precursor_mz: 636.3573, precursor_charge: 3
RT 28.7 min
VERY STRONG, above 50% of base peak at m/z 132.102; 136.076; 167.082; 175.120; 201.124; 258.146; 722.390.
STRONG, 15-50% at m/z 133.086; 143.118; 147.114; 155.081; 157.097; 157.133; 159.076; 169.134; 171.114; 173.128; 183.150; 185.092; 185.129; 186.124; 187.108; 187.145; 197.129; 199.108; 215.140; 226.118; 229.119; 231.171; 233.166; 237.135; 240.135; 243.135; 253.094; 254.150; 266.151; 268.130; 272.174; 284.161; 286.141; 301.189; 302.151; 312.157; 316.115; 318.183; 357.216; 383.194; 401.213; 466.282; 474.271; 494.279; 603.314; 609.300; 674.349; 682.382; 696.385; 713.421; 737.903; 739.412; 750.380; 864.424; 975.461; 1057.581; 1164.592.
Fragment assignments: {"b3": 258.146, "y1": 132.102, "b7": 722.390, "b6": 609.300, "y2": 231.171, "b5": 494.279, "TPS-H2O internal": 268.130, "b2": 159.076, "b3-H2O": 240.135, "y10": 1057.581, "PSV-H2O internal": 266.151, "PSV internal": 284.161, "EEG internal": 316.115, "b14-H2O²⁺": 737.903, "b4": 357.216, "b13²⁺": 696.385, "a5": 466.282, "TPS internal": 286.141}
Leading candidate: TGVVHDIKIEEGLTPSVL
Assignment confidence: 0.99
Modifications: none
Calculated monoisotopic mass: 1906.0411 Da
Mass error: +4.7 ppm
Matched intensity: 31%
Source protein: EfeO-type cupredoxin-like domain-containing protein (NITMOv2_4116, A0A0K2GHR1)
Residues: 27-44
Species: Nitrospira moscoviensis
Measured neutral mass: 1906.050 Da
Stretches of unproven order: T1-G2, I9-L13, T14-S16

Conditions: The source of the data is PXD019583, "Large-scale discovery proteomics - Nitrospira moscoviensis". The sample material stems from Nitrospira moscoviensis. The sample: strain: M-1; genome: NZ_CP011801.1; material: cells; medium: NOB mineral salts medium with nitrite; setting: membrane bioreactor, steady state; extract: membrane protein fraction (DDM solubilised). Digested with trypsin. Source instrument: Q Exactive.